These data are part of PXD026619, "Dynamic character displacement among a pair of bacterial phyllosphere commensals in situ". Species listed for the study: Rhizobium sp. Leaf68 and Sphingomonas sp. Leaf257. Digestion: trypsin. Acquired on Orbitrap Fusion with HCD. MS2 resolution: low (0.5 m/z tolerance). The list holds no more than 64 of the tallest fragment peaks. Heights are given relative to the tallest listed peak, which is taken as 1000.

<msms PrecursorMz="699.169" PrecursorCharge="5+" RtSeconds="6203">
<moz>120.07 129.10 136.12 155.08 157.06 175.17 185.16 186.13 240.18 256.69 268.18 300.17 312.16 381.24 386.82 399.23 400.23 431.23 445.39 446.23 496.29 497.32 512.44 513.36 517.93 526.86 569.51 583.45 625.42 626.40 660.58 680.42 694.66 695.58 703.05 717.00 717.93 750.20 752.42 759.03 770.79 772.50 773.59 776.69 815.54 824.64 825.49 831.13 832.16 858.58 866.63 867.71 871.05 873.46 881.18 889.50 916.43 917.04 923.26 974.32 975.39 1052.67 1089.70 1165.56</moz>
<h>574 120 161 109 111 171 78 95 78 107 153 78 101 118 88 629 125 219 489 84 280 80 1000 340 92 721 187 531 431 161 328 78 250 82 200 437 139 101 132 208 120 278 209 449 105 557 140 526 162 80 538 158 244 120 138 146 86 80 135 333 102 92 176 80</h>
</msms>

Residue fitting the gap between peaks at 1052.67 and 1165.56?
The gap comes to 112.89. The residue that fits is leucine or isoleucine (L/I), residue mass 113.08.

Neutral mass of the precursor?
The neutral mass is 3490.809 Da, from (m/z − 1.00728) × 5.

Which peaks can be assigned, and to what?
175.17 (y1+), 312.16 (y2+), 399.23 (y3+), 512.44 (y4+), 256.69 (y4++), 625.42 (y5+), 772.50 (y6+), 386.82 (y6++), 873.46 (y7+), 1089.70 (y9+), 694.66 (y12++), 759.03 (y13++), 824.64 (y14++), 881.18 (y15++), 916.43 (y16++), 974.32 (y17++), 776.69 (y21+++), 752.42 (b7+), 889.50 (b8+), 445.39 (b8++), 1052.67 (b9+), 526.86 (b9++), 1165.56 (b10+), 583.45 (b10++), 660.58 (b12++), 717.00 (b13++), 831.13 (b15++), 866.63 (b16++), 923.26 (b17++), 381.24 (y3-H2O+), 157.06 (y1-H2O+ or y2++), 120.07 (immonium F), 136.12 (immonium Y), 400.23 (y3+ iso1), 513.36 (y4+ iso1), 626.40 (y5+ iso1)

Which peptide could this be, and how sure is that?
TGQTHVQHYLPGLLDAIMEGKIDTTFLISHR
Chance of being right: 0.99
Not ruled out: none close

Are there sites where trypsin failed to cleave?
1 found, after K21.

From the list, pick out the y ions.
y1, y2, y3, y4, y5, y6, y7, y9, y12, y13, y14, y15, y16, y17 and y21.